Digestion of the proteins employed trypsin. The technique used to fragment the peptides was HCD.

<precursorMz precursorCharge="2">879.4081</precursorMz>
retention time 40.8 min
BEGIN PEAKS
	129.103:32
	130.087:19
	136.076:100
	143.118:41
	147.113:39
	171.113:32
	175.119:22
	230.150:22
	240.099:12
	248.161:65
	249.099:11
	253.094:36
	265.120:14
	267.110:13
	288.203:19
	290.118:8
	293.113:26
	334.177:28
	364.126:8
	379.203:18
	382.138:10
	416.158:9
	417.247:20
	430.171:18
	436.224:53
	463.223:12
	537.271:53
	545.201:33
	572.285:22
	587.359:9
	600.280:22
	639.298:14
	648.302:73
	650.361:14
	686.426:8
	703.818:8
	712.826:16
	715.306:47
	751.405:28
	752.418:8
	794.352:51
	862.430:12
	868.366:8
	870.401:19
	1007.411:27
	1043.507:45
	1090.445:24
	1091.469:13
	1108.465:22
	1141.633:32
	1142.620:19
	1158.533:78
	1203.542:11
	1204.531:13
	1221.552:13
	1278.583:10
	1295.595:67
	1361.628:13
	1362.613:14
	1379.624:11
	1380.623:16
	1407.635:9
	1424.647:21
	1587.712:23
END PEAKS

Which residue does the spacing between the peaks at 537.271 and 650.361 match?
The spacing of 113.090 matches leucine or isoleucine (L/I), whose residue mass is 113.084.

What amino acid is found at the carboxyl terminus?
Lysine (K)

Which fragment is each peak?
y1 +K (147.113); y2 +T (248.161); y3 +M (379.203); y4 +G (436.224); y5 +T (537.271); y6 +L (650.361); y7 +T (751.405); y9 +YE (1043.507); y10 +D (1158.533); y11 +H (1295.595); y11²⁺ (648.302); y12 +E (1424.647); y12²⁺ (712.826); y13 +Y (1587.712); y13²⁺ (794.352); b2 +AV (171.113); b3 +Y (334.177); b4 +E (463.223); b5 +H (600.280); b6 +D (715.306); b8 +YE (1007.411); b9 +T (1108.465); b10 +L (1221.552); b12 +TG (1379.624); y1-H2O (129.103); y1-NH3 (130.087); y2-H2O (230.150); y8-H2O (862.430); y11-NH3 (1278.583); y11-H2O²⁺ (639.298); y12-NH3 (1407.635); y12-H2O²⁺ (703.818); b9-H2O (1090.445); b10-H2O (1203.542); a2 (143.118); a5 (572.285); parent-H2O²⁺ (870.401); int EH-H2O (249.099); int HD (253.094); int YE-CO (265.120); int EH (267.110); int TGM (290.118); int YE (293.113); int EHD-H2O (364.126); int EHD (382.138); int HDY (416.158); int YEH (430.171); int YEHD (545.201); Y immonium (136.076); b12+i (1380.623)

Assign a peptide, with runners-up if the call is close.
- AVYEHDYETLTGMTK 99%

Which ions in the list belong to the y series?
y1, y2, y3, y4, y5, y6, y7, y9, y10, y11, y12 and y13.

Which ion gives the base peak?
m/z 136.076 is assigned as Y immonium, that is, the immonium ion of tyrosine.

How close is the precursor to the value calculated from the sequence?
From the calculated m/z, 879.4062, an error of +2.2 ppm follows.

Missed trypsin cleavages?
Zero.